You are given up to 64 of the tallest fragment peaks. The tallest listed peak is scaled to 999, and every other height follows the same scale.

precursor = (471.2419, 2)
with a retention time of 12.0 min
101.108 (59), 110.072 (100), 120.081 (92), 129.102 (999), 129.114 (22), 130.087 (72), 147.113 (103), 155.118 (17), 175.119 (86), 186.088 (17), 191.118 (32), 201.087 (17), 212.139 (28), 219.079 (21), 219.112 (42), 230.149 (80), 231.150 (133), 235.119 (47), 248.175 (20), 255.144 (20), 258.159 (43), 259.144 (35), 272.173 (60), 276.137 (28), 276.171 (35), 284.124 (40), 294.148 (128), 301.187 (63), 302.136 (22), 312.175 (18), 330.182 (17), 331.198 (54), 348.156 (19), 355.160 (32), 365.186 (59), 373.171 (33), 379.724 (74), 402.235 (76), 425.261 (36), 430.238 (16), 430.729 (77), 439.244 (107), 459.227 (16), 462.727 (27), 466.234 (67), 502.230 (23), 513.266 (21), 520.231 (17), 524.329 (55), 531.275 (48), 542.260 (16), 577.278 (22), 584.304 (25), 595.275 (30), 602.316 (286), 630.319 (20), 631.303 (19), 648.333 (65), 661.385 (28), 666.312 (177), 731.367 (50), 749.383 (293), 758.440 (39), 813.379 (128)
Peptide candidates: {"KFAETAM[+15.9949]K": "99%"}
PTMs: oxidation on M7 | Elemental formula: C41H68N10O13S | Theoretical neutral mass: 940.4688 Da | Precursor error: +0.5 ppm | Precursor neutral mass: 940.469 Da
Marked peaks:
101.108 (59) a1+, 110.072 (100) unassigned, 120.081 (92) Imm-F, 129.102 (999) y1-H2O+, 129.114 (22) unassigned, 130.087 (72) y1-NH3+, 147.113 (103) y1+, 155.118 (17) unassigned, 175.119 (86) unassigned, 186.088 (17) unassigned, 191.118 (32) unassigned, 201.087 (17) unassigned, 212.139 (28) unassigned, 219.079 (21) unassigned, 219.112 (42) unassigned, 230.149 (80) y2-CH4SO+, 231.150 (133) unassigned, 235.119 (47) unassigned, 248.175 (20) a2+, 255.144 (20) unassigned, 258.159 (43) b2-H2O+, 259.144 (35) b2-NH3+, 272.173 (60) unassigned, 276.137 (28) y2-H2O+, 276.171 (35) b2+, 284.124 (40) internal AET-H2O, 294.148 (128) y2+, 301.187 (63) y3-CH4SO+, 302.136 (22) internal AET, 312.175 (18) unassigned, 330.182 (17) b3-NH3+, 331.198 (54) unassigned, 348.156 (19) y3-NH3+, 355.160 (32) unassigned, 365.186 (59) y3+, 373.171 (33) internal AETA, 379.724 (74) unassigned, 402.235 (76) y4-CH4SO+, 425.261 (36) unassigned, 430.238 (16) unassigned, 430.729 (77) unassigned, 439.244 (107) precursor-CH4SO++, 459.227 (16) b4-NH3+, 462.727 (27) precursor-NH3++, 466.234 (67) y4+, 502.230 (23) unassigned, 513.266 (21) unassigned, 520.231 (17) unassigned, 524.329 (55) unassigned, 531.275 (48) y5-CH4SO+, 542.260 (16) unassigned, 577.278 (22) unassigned, 584.304 (25) unassigned, 595.275 (30) y5+, 602.316 (286) y6-CH4SO+, 630.319 (20) b6-H2O+, 631.303 (19) b6-NH3+, 648.333 (65) b6+, 661.385 (28) unassigned, 666.312 (177) y6+, 731.367 (50) b7-CH4SO+, 749.383 (293) y7-CH4SO+, 758.440 (39) unassigned, 813.379 (128) y7+

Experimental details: The peptides result from digestion with trypsin. These are HCD spectra acquired on Q Exactive HF.